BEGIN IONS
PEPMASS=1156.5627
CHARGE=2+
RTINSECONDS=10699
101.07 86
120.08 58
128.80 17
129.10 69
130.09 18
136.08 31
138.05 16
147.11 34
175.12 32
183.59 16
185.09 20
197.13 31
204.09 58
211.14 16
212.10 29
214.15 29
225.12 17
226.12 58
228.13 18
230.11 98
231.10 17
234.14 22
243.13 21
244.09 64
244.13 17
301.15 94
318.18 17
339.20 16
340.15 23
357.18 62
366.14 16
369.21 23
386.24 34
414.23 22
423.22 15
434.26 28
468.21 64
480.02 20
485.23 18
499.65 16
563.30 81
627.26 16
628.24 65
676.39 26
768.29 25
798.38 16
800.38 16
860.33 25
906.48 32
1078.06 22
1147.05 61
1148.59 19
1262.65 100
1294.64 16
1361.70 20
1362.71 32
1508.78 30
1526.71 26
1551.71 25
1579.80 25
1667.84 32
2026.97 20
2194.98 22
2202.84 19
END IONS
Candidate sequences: {"QLDQC(cam)SAFVNEIETIESSLK isolated at M+1": "probable, 90%"}
PTMs: carbamidomethylation on C5
Chemical formula: C98H159N25O37S
Protein: Utrophin (UTRN, P46939)
Residues: 1055-1074
Species: Homo sapiens
Observed mass: 2311.111 Da (M+1 peak)
Residues whose order the peaks leave open: Q1-D3, C5-S6, E11-I12, E13-T14, S17-L19
Marked peaks:
147.11  y1
434.26  y4
563.30  y5
676.39  y6
906.48  y8
1148.59  y10
1262.65  y11
1361.70  y12
1508.78  y13
1579.80  y14
357.18  b3
485.23  b4
129.10  y1-H2O
130.09  y1-NH3
225.12  b2-NH3
340.15  b3-NH3
468.21  b4-NH3
628.24  b5-NH3
101.07  a1
214.15  a2
1147.05  precursor-H2O^2
231.10  internal ET
243.13  internal EI
244.09  internal DQ
318.18  internal AFV
120.08  immonium F
1362.71  y12 13C

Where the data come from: Source organism: Homo sapiens. Peptides were generated by digestion with trypsin. MS/MS fragmentation: HCD.